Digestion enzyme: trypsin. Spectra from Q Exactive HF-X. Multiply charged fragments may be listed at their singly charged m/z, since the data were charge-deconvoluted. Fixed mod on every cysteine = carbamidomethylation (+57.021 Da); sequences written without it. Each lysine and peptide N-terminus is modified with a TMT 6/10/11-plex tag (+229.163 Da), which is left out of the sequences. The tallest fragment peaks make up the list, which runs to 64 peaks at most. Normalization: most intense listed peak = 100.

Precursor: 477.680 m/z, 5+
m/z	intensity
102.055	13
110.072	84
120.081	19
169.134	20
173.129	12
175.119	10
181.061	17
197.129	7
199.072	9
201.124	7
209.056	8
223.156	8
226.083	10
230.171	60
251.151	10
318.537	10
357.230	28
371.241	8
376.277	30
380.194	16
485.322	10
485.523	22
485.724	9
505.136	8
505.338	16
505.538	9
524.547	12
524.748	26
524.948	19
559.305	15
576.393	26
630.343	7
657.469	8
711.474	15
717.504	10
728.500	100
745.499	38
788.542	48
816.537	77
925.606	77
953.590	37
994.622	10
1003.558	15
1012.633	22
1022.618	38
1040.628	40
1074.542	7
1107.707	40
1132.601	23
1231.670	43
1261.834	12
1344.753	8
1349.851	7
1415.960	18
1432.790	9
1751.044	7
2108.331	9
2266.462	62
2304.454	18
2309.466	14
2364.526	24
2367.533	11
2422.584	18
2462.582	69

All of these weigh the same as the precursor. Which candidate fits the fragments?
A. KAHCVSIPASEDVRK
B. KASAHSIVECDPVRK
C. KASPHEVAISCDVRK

KASAHSIVECDPVRK, candidate B.

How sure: confident
What each peak is: 376.277: y1+; 728.500: y4+; 1003.558: y6+; 1132.601: y7+; 1231.670: y8+; 1344.753: y9+; 745.499: b3+; 816.537: b4+; 953.590: b5+; 318.537: b5+++; 1040.628: b6+; 711.474: y4-NH3+; 1022.618: b6-H2O+; 717.504: a3+; 788.542: a4+; 925.606: a5+; 1012.633: a6+; 102.055: imm. E; 110.072: imm. H; 230.171: tag ion